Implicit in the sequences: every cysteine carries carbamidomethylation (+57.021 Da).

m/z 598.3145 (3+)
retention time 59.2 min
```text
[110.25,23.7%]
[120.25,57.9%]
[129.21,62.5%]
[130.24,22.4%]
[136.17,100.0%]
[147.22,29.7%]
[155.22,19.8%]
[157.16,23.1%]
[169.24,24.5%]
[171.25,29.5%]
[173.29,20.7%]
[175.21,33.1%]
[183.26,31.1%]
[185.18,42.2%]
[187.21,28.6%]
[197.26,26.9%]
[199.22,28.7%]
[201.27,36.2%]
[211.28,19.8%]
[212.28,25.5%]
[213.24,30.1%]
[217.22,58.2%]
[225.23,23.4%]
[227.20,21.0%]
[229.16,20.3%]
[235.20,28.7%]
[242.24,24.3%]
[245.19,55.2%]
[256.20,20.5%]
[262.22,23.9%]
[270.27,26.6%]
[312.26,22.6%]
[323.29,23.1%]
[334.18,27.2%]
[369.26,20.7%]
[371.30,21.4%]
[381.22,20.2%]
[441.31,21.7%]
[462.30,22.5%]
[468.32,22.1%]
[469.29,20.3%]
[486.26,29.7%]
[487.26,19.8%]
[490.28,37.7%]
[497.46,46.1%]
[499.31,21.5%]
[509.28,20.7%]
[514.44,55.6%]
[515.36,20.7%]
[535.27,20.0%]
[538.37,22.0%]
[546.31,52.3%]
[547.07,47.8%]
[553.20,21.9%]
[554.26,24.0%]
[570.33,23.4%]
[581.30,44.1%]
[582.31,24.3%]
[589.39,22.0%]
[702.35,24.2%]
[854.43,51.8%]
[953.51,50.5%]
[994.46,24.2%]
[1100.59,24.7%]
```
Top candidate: IGYIGVVPPQIM[Oxidation]GW[Trp->Kynurenin]DK [0.40]
Neutral mass: 1791.922 Da
Matched peaks: {"y1-18": 129.21, "immonium Y": 136.17, "y1": 147.22, "b2": 171.25, "y2": 262.22, "b3": 334.18, "b5-18": 486.26, "y4": 509.28, "y9(2+)": 546.31, "b7": 702.35, "y8": 994.46}

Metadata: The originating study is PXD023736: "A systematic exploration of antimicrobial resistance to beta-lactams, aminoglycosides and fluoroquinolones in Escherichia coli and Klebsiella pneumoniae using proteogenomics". Taxon: Escherichia coli. Sample conditions: material: cell pellet; medium: Mueller-Hinton II broth; time: overnight culture. The digest was prepared with trypsin. Instrument = Orbitrap Fusion Lumos; fragmentation = HCD. Fragment masses are of low resolution, good to about 0.5 m/z.